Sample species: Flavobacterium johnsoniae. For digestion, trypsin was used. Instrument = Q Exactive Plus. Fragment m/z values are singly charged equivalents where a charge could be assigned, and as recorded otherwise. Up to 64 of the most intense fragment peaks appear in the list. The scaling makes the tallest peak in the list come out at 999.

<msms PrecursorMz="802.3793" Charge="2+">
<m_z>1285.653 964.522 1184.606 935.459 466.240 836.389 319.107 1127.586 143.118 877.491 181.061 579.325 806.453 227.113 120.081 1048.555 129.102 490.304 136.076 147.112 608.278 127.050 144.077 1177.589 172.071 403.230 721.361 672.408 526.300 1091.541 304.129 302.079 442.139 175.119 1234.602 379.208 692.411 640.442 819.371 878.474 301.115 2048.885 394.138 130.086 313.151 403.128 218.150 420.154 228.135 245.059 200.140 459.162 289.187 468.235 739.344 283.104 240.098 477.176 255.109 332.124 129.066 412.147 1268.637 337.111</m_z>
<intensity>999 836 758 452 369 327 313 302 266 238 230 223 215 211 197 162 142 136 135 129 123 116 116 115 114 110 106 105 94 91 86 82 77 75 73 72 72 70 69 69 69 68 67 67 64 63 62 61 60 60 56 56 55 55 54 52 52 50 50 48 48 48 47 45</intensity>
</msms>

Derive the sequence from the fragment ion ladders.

Precursor neutral mass is 1602.744 Da (m/z 802.3793, charge state 2+).

Start at 19.018 (water plus a proton) and follow the y series from the C-terminus:
y1 175.119: +156.101 = R
y3 379.208: +204.089 = possibly F + G
y4 466.240: +87.032 = S
y5 579.325: +113.085 = L/I
y6 692.411: +113.086 = L/I
y7 806.453: +114.042 = N
y8 877.491: +71.038 = A
y9 964.522: +87.031 = S
y10 1127.586: +163.064 = Y
y11 1184.606: +57.020 = G
y12 1285.653: +101.047 = T
From the final y ion to the full peptide (MH+): 318.10 = residues not identified by this step

Here is the b series, read from the N-terminus and starting from a proton (1.007):
b1 172.071: +171.064 = N with the terminal +57.02
b2 319.107: +147.036 = M(+15.99)
b3 420.154: +101.047 = T
b4 477.176: +57.022 = G

So far the sequence reads [Carbamidomethyl]-NM[Oxidation]TGYSANLLS{204.089}R, with masses in place of the unread parts. L is written for L/I.

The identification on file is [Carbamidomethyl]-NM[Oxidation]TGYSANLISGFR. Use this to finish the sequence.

GF weighs 204.090, for the gap of 204.089.
Peptide mass: 1602.746 Da (calculated).

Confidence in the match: 85%
Assigned peaks: 120.08 Imm-F, 136.08 Imm-Y, 144.08 a1, 172.07 b1, 175.12 y1, 200.14 int(NL-CO), 228.14 int(NL), 255.11 b2-CH4SO, 302.08 b2-NH3, 319.11 b2, 379.21 y3, 403.13 b3-NH3, 420.15 b3, 459.16 b4-H2O, 466.24 y4, 477.18 b4, 579.33 y5, 692.41 y6, 806.45 y7, 877.49 y8, 964.52 y9, 1127.59 y10, 1184.61 y11, 1268.64 y12-NH3, 1285.65 y12